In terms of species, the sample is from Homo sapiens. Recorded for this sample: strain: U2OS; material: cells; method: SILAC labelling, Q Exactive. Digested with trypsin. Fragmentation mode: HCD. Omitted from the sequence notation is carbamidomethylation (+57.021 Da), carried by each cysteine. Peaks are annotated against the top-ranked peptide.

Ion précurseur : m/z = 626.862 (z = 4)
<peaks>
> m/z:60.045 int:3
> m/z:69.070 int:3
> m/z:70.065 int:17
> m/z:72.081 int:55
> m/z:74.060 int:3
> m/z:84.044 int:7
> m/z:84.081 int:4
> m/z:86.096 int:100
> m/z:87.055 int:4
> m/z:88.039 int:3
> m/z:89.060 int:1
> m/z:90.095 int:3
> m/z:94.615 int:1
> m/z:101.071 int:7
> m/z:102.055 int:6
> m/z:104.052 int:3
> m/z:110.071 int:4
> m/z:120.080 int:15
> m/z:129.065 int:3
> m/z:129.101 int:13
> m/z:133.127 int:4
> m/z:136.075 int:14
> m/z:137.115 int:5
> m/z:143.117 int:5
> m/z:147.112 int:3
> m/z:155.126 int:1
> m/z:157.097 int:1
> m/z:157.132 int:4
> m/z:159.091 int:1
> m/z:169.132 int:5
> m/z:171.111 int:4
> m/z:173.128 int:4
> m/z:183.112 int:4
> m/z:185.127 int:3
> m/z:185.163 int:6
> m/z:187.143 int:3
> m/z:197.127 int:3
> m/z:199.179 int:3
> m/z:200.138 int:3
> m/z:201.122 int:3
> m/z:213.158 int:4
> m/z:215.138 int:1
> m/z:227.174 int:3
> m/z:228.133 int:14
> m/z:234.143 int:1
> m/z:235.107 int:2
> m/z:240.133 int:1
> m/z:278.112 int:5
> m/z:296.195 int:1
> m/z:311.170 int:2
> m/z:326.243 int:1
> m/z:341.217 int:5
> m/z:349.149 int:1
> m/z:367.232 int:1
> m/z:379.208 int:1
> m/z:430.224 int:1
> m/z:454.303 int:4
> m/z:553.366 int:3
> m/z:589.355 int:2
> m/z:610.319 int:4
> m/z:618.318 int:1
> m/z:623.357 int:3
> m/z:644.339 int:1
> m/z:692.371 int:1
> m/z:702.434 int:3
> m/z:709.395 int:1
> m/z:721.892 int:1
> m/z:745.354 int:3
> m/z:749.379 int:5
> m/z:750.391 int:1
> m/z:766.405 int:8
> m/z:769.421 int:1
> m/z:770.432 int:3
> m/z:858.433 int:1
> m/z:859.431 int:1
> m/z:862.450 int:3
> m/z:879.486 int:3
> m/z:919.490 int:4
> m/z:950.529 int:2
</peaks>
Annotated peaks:
147.11,y1
74.06,y1++
234.14,y2
610.32,y5
709.40,y6
766.41,y7
879.49,y8
950.53,y9
623.36,y12++
129.07,b2
228.13,b3
341.22,b4
454.30,b5
553.37,b6
129.10,y1-H2O
430.22,y4-NH3
749.38,y7-NH3
862.45,y8-NH3
101.07,a2
200.14,a3
143.12,AV-CO internal
157.10,GV internal
157.13,IA-CO internal
169.13,PV-CO internal
171.11,AV internal
173.13,SI-CO internal
183.11,SI-H2O internal
185.13,IA internal
185.16,VI-CO internal
197.13,PV internal
199.18,IL-CO internal
201.12,SI internal
213.16,VI internal
227.17,IL internal
235.11,AY internal
278.11,YN internal
296.20,PVV internal
311.17,NPV internal
326.24,VIL internal
349.15,AYN internal
367.23,PVVA internal
60.05,imm. S
70.07,imm. P
72.08,imm. V
84.08,imm. K-NH3
86.10,imm. L/I
87.06,imm. N
136.08,imm. Y
Ranked matches: {"GAVILVSSIAAYNPVVALGVYNVSK": "firm"}
Modifications: none
Molecular formula: C116H190N28O33
Monoisotopic mass: 2503.4050 Da
Intensity explained: 80%
Bonds covered: 13 of 24
Protein: Dehydrogenase/reductase SDR family member 2, mitochondrial (DHRS2, Q13268)
Position in protein: 165-189
Organism: Homo sapiens
Residues whose order the peaks leave open: G1-A2, S7-N13, P14-V16, Y21-V23